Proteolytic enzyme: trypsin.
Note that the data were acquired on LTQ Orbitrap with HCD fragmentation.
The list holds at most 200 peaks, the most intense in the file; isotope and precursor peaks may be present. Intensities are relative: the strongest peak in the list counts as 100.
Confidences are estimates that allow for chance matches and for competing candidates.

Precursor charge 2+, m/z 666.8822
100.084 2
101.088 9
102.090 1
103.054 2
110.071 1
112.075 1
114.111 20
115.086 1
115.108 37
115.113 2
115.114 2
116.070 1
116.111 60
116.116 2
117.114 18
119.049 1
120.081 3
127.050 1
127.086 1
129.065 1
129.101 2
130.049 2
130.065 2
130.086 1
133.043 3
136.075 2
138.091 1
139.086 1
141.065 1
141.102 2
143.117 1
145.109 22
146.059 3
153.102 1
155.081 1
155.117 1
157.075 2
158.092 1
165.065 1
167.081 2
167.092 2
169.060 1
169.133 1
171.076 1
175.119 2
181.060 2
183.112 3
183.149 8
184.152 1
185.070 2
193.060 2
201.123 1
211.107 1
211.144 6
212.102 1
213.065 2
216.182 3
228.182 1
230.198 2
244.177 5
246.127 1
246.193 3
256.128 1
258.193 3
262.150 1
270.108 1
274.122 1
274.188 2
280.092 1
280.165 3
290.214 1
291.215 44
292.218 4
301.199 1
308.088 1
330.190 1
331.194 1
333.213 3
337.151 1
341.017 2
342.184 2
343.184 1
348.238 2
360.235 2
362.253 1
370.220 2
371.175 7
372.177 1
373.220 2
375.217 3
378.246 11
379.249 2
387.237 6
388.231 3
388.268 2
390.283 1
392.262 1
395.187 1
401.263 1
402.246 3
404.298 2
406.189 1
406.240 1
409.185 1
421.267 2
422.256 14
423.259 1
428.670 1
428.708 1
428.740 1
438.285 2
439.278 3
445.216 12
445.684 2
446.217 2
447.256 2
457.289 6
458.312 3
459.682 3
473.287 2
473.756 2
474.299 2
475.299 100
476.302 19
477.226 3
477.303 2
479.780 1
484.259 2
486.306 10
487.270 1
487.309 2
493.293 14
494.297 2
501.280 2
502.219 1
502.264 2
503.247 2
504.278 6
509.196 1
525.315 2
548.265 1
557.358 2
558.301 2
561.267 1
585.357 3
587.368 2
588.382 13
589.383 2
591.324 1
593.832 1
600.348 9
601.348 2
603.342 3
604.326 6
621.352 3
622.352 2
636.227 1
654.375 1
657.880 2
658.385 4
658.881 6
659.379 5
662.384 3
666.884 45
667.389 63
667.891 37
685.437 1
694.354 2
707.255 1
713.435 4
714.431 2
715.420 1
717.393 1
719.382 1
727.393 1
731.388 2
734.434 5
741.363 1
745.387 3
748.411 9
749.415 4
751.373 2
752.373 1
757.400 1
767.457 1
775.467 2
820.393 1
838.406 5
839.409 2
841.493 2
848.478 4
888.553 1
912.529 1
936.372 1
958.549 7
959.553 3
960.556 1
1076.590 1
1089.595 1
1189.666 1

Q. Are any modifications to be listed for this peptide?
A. Yes. What should be reported: an iTRAQ 4-plex tag on the N-terminus, carbamidomethylation on C5 and an iTRAQ 4-plex tag on K9.

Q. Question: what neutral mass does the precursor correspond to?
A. The value is 1331.750 Da, the product of (m/z − 1.00728) and 2.

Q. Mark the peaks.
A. 291.215 [y1] | 378.246 [y2] | 475.299 [y3] | 588.382 [y4] | 748.411 [y5] | 958.549 [y7] | 479.780 [y7 2+] | 1089.595 [y8] | 244.177 [b1] | 375.217 [b2] | 585.357 [b4] | 745.387 [b5] | 274.188 [y1-NH3] | 360.235 [y2-H2O] | 457.289 [y3-H2O] | 731.388 [y5-NH3] | 216.182 [a1] | 557.358 [a4] | 717.393 [a5] | 657.880 [p-H2O 2+] | 666.884 [p 2+] | 183.149 [int(PI-CO)] | 211.144 [int(PI)] | 246.127 [int(IC(+57.02)-CO)] | 274.122 [int(IC(+57.02))] | 342.184 [int(MPI)] | 371.175 [int(PIC(+57.02))] | 484.259 [int(PIC(+57.02)L)] | 133.043 [imm(C(cam))] | 145.109 [intact tag] | 114.111 [tag reporter] | 115.108 [tag reporter] | 115.113 [tag reporter] | 115.114 [tag reporter] | 116.111 [tag reporter] | 116.116 [tag reporter] | 117.114 [tag reporter] | 184.152 [int(PI-CO) isotope] | 292.218 [y1 isotope] | 343.184 [int(MPI) isotope] | 372.177 [int(PIC(+57.02)) isotope] | 379.249 [y2 isotope] | 476.302 [y3 isotope] | 477.303 [y3 2nd isotope] | 589.383 [y4 isotope] | 667.389 [p 2+ isotope] | 667.891 [p 2+ 2nd isotope] | 749.415 [y5 isotope] | 959.553 [y7 isotope] | 960.556 [y7 2nd isotope]

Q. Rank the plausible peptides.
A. (+144.10)-VMPIC(+57.02)LPSK(+144.10) (high)

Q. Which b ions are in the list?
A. b1, b2, b4 and b5.

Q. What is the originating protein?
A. Haptoglobin (HP, P00738), residues 262 to 270 (other genes whose proteins hold it: 1).